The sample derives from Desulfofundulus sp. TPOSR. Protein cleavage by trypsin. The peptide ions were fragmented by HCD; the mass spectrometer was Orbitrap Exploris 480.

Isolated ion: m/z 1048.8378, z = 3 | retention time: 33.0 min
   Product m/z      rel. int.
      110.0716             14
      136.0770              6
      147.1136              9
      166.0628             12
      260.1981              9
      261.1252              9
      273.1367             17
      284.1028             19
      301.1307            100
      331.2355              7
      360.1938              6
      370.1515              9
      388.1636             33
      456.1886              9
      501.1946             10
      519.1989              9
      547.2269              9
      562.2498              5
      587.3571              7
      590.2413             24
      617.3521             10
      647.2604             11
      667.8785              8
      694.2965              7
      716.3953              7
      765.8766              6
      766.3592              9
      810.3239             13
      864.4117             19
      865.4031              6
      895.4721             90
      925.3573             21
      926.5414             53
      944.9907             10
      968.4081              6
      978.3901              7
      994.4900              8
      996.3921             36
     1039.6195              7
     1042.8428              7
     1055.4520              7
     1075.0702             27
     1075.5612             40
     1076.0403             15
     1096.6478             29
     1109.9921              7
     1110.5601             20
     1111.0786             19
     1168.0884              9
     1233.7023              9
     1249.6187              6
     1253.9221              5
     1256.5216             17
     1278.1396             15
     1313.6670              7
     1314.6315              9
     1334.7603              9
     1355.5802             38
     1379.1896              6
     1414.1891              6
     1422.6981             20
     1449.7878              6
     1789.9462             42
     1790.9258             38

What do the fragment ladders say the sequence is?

Since the precursor at m/z 1048.8378 has charge 3+, its neutral mass is 3143.492 Da.

y series, C-terminal residue first, counted from water plus a proton (19.018):
y1 147.1136: +128.0958 = K
y2 260.1981: +113.0845 = L/I
y3 331.2355: +71.0374 = A
y5 587.3571: +256.1216 = possibly Q + Q
y6 716.3953: +129.0382 = E
y8 926.5414: +210.1461 = a gap, perhaps L/I + P
y9 1039.6195: +113.0781 = L/I
y10 1096.6478: +57.0283 = G
y11 1233.7023: +137.0545 = H
y12 1334.7603: +101.0580 = T
y13 1449.7878: +115.0275 = D
y 1789.9462: +340.1584 = an open gap
MH+ minus the last y ion: 1354.55 = an open gap

Series: b; read from: N-terminus; start: a proton (1.007):
b2 301.1307: +300.1234 = a gap, perhaps H + Y, or N + W
b3 388.1636: +87.0329 = S
b4 519.1989: +131.0353 = M
b5 590.2413: +71.0424 = A
b6 647.2604: +57.0191 = G
b7 810.3239: +163.0635 = Y
b8 925.3573: +115.0334 = D
b9 996.3921: +71.0348 = A
b11 1256.5216: +260.1295 = a gap, perhaps L/I + M(+15.99), or P + Y
b12 1355.5802: +99.0586 = V

That gives [gap 300.1234]SMAGYDA[gap 260.1295]V[gap 340.1584]DTHGL[gap 210.1461]E[gap 256.1216]ALK; these steps do not settle the rest. L stands for leucine or isoleucine, which have the same mass.

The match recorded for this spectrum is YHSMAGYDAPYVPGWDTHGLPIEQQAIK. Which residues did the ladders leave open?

The gap of 300.1234 is YH, calculated 300.122.
The gap of 260.1295 is PY, calculated 260.116.
The gap of 340.1584 is PGW, calculated 340.154.
The gap of 210.1461 is PI, calculated 210.137.
The gap of 256.1216 is QQ, calculated 256.117.
Its calculated mass is 3143.481 Da, and the precursor gives 3143.492.

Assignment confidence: secure, 99%
Matched peaks:
110.0716,H immonium
136.0770,Y immonium
147.1136,y1
260.1981,y2
261.1252,PY internal
273.1367,a2
301.1307,b2
331.2355,y3
360.1938,PYV internal
370.1515,b3-H2O
388.1636,b3
456.1886,PGWD internal
501.1946,b4-H2O
519.1989,b4
547.2269,b10^2
562.2498,a5
587.3571,y5
590.2413,b5
617.3521,y11^2
647.2604,b6
667.8785,y12^2
694.2965,PGWDTH internal
716.3953,y6
810.3239,b7
895.4721,y16^2
925.3573,b8
926.5414,y8
944.9907,y17^2
978.3901,b9-H2O
994.4900,y27^3
996.3921,b9
1039.6195,y9
1042.8428,precursor-H2O^3
1075.0702,y19^2
1096.6478,y10
1109.9921,b20^2
1110.5601,y20^2
1168.0884,y21^2
1233.7023,y11
1249.6187,y22^2
1256.5216,b11
1278.1396,y23^2
1313.6670,y24^2
1334.7603,y12
1355.5802,b12
1379.1896,y25^2
1414.1891,y26-NH3^2
1422.6981,y26^2
1449.7878,y13
1789.9462,y16